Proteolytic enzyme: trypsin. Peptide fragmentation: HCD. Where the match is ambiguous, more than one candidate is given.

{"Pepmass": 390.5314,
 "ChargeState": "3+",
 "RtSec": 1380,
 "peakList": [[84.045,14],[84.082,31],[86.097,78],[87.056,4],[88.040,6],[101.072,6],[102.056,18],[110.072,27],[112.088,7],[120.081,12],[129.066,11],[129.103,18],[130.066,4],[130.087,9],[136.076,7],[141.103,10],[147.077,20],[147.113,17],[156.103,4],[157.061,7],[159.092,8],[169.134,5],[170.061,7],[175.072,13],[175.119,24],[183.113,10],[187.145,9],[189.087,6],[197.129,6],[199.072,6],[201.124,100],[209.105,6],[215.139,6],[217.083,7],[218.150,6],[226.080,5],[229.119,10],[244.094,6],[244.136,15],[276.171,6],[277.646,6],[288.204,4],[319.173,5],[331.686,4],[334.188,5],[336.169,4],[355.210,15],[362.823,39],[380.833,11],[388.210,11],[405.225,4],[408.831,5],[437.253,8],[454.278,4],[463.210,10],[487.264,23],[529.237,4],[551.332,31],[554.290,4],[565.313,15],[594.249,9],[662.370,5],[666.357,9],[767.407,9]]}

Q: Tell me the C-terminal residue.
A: That is lysine (K).

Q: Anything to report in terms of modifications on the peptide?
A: Negative.

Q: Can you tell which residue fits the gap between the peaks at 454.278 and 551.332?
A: A difference of 97.054 is observed; it matches proline (P), residue mass 97.053.

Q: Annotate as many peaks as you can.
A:
147.113	y1 +K
218.150	y2 +A
355.210	y3 +H
454.278	y4 +V
551.332	y5 +P
276.171	y5++
767.407	y7 +SE
229.119	b2 +DL
129.103	y1-H2O
130.087	y1-NH3
437.253	y4-NH3
662.370	y6-H2O
331.686	y6-H2O++
88.040	a1
201.124	a2
147.077	int. SS-CO
157.061	int. SS-H2O
169.134	int. PV-CO
175.072	int. SS
189.087	int. SE-CO
197.129	int. PV
199.072	int. SE-H2O
209.105	int. HA
217.083	int. SE
334.188	int. PVH
405.225	int. PVHA
84.045	immonium E-H2O
84.082	immonium K-NH3
86.097	immonium L/I
102.056	immonium E
110.072	immonium H

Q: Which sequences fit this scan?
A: DLSSSEPVHAK
Chance of being right: 99%

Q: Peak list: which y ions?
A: y1, y2, y3, y4, y5 and y7.

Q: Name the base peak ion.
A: The ion at m/z 201.124 is a2, corresponding to the first 2 residues (DL), charge 1+, minus CO.

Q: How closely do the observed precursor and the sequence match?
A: The calculated m/z equals 390.5314; accordingly, the error equals 0.0 ppm.

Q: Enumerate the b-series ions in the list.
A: b2.